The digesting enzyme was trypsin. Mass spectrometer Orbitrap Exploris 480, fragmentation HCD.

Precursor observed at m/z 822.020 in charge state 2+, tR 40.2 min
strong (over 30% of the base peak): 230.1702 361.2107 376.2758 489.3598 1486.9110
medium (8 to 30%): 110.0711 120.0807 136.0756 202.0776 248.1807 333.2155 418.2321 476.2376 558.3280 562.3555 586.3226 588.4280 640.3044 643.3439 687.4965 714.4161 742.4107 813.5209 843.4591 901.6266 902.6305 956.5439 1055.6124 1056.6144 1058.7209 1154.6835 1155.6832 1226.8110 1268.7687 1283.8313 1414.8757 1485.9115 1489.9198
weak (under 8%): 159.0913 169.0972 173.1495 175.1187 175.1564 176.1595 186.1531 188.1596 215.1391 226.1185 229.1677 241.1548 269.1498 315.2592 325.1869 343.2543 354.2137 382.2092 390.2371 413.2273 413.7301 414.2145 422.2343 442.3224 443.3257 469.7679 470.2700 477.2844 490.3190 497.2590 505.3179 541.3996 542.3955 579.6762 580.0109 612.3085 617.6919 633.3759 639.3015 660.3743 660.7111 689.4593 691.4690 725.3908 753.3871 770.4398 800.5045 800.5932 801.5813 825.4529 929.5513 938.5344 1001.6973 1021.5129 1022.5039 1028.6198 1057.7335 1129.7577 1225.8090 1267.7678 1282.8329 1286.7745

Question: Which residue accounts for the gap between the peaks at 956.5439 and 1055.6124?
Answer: gap=99.0685; residue=valine (V); residue mass=99.0684

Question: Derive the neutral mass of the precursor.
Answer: The value is 1642.025 Da, the product of (m/z − 1.00728) and 2.

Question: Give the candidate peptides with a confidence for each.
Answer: [TMT6plex]-MGPAGVTLVVIK[TMT6plex]
Est. probability: 99%

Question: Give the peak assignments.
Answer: y(1)+ 376.2758, y(2)+ 489.3598, y(3)+ 588.4280, y(4)+ 687.4965, y(6)+ 901.6266, y(10)+ 1225.8090, y(11)+ 1282.8329, b(1)+ 361.2107, b(2)+ 418.2321, b(4)+ 586.3226, b(5)+ 643.3439, b(6)+ 742.4107, b(7)+ 843.4591, b(8)+ 956.5439, b(9)+ 1055.6124, b(10)+ 1154.6835, b(11)+ 1267.7678, b(7)-H2O+ 825.4529, b(8)-H2O+ 938.5344, a(1)+ 333.2155, a(2)+ 390.2371, a(4)+ 558.3280, a(6)+ 714.4161, int. GPA 226.1185, int. PAGV 325.1869, whole tag 230.1702, y(6)+ M+1 902.6305

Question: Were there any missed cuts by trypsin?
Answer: Count: 0.

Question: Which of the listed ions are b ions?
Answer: b1, b2, b4, b5, b6, b7, b8, b9, b10 and b11.

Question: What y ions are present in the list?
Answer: y1, y2, y3, y4, y6, y10 and y11.

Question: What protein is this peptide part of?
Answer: Phosphoserine aminotransferase (serC, A0A1N7KM24, Chryseobacterium gambrini), residues 195 to 206.